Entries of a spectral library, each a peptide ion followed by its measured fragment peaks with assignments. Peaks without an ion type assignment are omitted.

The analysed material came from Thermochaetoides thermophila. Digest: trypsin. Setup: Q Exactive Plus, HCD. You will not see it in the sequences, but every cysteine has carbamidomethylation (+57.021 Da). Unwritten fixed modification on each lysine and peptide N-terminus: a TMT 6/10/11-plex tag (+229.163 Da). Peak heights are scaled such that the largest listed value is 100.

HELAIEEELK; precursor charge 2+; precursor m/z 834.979
230.170	100	tag ion
339.233	16	a1
367.228	42	b1
376.275	50	y1
468.276	8	a2
489.359	27	y2
496.271	58	b2
581.360	7	a3
609.354	46	b3
618.401	16	y3
680.392	49	b4
747.444	25	y4
793.477	33	b5
825.976	31	precursor-H2O^2
876.486	46	y5
922.517	19	b6
989.570	43	y6
1051.560	18	b7
1060.607	45	y7
1173.687	40	y8
1180.601	26	b8
1284.715	6	y9-H2O
1293.685	12	b9
1302.732	44	y9
Conf.: 0.99

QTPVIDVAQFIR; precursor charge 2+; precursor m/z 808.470
120.081	16	immonium F
175.119	26	y1
230.170	51	tag ion
271.176	7	y2-NH3
330.233	22	a1
358.228	70	b1
418.244	8	y3-NH3
431.281	17	a2
459.275	57	b2
634.368	7	y5
655.397	21	b4
733.435	85	y6
768.481	12	b5
799.466	22	precursor-H2O^2
799.963	30	precursor-NH3^2
848.461	18	y7
883.508	68	b6
961.547	15	y8
982.573	11	b7
1053.612	19	b8
1157.666	100	y10
1181.672	12	b9
1258.714	44	y11
Conf.: 0.99

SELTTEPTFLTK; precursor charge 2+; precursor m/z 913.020
230.170	100	tag ion
317.201	28	b1
376.275	59	y1
418.249	23	a2
446.243	73	b2
477.322	49	y2
531.333	14	a3
559.327	49	b3
590.406	29	y3
660.375	38	b4
761.423	31	b5
862.471	19	a6
872.458	16	b6-H2O
890.465	66	b6
935.574	75	y6
Conf.: 0.99

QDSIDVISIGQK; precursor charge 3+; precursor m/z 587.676
173.128	10	int SI-CO
183.112	2	int SI-H2O
201.123	6	int SI
229.118	2	int ID
230.170	9	tag ion
376.274	22	y1
473.255	5	b2
504.333	21	y2
542.276	2	b3-H2O
544.334	5	y3-NH3
560.286	12	b3
561.354	89	y3
673.371	8	b4
674.437	15	y4
761.471	35	y5
788.397	100	b5
874.553	4	y6
887.465	60	b6
1000.550	12	b7
1069.570	27	b8-H2O
1087.580	9	b8
Conf.: 0.99

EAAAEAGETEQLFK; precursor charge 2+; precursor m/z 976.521
230.169	91	tag ion
331.217	25	a1
359.211	69	b1
376.275	80	y1
402.253	15	a2
430.249	58	b2
473.292	12	a3
501.286	69	b3
523.343	64	y2
572.323	53	b4
636.427	34	y3
673.371	17	a5
701.365	100	b5
764.486	29	y4
772.403	56	b6
829.425	21	b7
893.527	22	y5
958.465	41	b8
967.516	42	precursor-H2O^2
994.574	33	y6
1059.512	23	b9
1180.639	47	y8
1188.555	24	b10
1251.677	49	y9
1316.616	32	b11
1380.717	30	y10
1429.702	21	b12
1451.751	26	y11
1522.789	17	y12
1576.772	15	b13
1593.821	16	y13
Conf.: 0.99

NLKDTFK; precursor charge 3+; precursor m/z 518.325
230.170	79	tag ion
344.212	23	b1
376.275	44	y1
465.294	100	b4^2
512.652	19	precursor-NH3^3
523.343	19	y2
548.841	12	y5^2
605.384	21	y6^2
624.391	63	y3
739.418	19	y4
Conf.: 0.99